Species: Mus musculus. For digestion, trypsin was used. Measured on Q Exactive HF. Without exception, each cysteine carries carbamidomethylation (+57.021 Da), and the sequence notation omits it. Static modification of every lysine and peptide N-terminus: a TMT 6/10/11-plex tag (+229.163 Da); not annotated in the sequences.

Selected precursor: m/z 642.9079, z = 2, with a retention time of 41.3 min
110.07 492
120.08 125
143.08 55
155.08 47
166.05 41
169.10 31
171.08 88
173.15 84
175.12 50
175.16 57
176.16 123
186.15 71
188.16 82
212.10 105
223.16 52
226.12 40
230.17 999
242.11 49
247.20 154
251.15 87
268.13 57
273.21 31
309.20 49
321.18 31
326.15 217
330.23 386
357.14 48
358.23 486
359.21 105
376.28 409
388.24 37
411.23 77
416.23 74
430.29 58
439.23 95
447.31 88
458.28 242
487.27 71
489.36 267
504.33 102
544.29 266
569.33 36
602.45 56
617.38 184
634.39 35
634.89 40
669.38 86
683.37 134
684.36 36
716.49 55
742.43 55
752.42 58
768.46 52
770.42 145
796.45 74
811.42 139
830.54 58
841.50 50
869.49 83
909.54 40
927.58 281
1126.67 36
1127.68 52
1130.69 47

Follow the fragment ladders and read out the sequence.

The neutral mass calculated from the precursor m/z 642.9079 and charge 2+ is 1283.801 Da.

y series, read from the C-terminus, starting from water plus a proton (19.018):
y1 376.28: +357.26 = K(+229.16)
y2 489.36: +113.08 = L/I
y3 602.45: +113.09 = L/I
y4 716.49: +114.04 = N
y5 830.54: +114.05 = N
y6 927.58: +97.04 = P
From the last y ion to the whole peptide (MH+): 357.23 = Q with the terminal +229.16

b series (read from the N-terminus; start 1.007, a proton):
b1 358.23: +357.22 = Q with the terminal +229.16
b3 569.33: +211.10 = possibly N + P (order not shown)
b4 683.37: +114.04 = N
b5 796.45: +113.08 = L/I
b6 909.54: +113.09 = L/I
End of the b ladder to MH+ - H2O: 357.26 = K(+229.16)

Match = QPNNILK, mass (calc.) = 1283.797 Da. Caveat: nothing in these steps tells L from I.

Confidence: 99%
Fragment matches:
230.17  cleaved tag
326.15  internal PNN
330.23  a1
358.23  b1
376.28  y1
439.23  internal PNNI
489.36  y2
569.33  b3
602.45  y3
634.39  parent-NH3²⁺
634.89  parent-NH3²⁺ iso1
683.37  b4
716.49  y4
768.46  a5
796.45  b5
830.54  y5
909.54  b6
927.58  y6